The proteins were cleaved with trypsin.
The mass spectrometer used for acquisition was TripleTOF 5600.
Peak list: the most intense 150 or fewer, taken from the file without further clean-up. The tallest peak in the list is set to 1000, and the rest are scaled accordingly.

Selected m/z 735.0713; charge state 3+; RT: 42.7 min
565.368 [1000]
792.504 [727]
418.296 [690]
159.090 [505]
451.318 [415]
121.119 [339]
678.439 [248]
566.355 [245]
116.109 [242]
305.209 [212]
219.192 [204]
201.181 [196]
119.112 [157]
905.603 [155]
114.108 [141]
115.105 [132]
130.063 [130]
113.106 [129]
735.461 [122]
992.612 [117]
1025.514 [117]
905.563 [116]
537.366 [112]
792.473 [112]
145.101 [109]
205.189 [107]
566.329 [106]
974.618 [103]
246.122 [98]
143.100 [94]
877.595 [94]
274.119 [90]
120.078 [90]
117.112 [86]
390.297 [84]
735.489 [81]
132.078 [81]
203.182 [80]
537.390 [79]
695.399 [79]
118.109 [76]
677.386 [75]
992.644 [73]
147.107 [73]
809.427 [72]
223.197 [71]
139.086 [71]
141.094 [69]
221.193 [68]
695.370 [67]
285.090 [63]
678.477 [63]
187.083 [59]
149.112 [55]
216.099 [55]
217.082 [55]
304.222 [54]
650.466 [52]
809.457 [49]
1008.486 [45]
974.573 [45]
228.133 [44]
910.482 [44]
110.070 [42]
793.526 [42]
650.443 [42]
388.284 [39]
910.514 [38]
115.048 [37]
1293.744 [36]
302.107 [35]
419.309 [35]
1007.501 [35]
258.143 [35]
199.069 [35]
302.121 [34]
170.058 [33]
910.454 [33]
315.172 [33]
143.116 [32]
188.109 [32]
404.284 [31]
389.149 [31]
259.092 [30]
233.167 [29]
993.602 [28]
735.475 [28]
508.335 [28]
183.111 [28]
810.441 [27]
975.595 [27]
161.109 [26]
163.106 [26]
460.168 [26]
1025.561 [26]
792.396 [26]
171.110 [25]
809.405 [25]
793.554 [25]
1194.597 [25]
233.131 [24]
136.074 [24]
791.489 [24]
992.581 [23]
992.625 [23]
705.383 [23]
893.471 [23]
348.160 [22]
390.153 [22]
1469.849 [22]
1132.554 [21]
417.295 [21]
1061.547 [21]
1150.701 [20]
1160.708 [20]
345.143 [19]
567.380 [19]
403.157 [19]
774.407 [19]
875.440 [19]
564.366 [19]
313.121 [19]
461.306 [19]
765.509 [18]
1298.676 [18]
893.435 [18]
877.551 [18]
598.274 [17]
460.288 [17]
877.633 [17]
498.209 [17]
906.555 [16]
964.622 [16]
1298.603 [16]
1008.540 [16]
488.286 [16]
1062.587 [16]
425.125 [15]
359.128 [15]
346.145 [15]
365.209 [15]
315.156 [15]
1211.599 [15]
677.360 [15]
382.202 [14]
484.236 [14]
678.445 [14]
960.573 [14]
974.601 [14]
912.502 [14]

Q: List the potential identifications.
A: {"(itraq8)-LFIGGISWDTNEDK(itraq8)": "99%"}

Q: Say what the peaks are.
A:
565.37  b2
792.50  b5
418.30  b1
159.09  W immonium
451.32  y1
121.12  reporter ion
678.44  b3
566.36  y2
116.11  reporter ion
119.11  reporter ion
114.11  reporter ion
115.11  reporter ion
113.11  reporter ion
992.61  b7
1025.51  y6
905.56  b6
537.37  a2
274.12  internal-SW
117.11  reporter ion
390.30  a1
695.40  y3
118.11  reporter ion
677.39  y3-H2O
809.43  y4
216.10  internal-TN
217.08  internal-DT
1008.49  y6-NH3
228.13  internal-IGG
910.48  y5
650.44  a3
1293.74  b9
1007.50  y6-H2O
258.14  internal-GIS
389.15  internal-SWD
460.17  internal-DTNE
792.40  y4-NH3
893.47  y13^2+
345.14  internal-TNE
964.62  a7
1298.60  y8
1211.60  y7
974.60  b7-H2O

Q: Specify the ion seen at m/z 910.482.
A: The ion y5 gives the peak at m/z 910.482; it corresponds to the last 5 residues (TNEDK), charge 1+.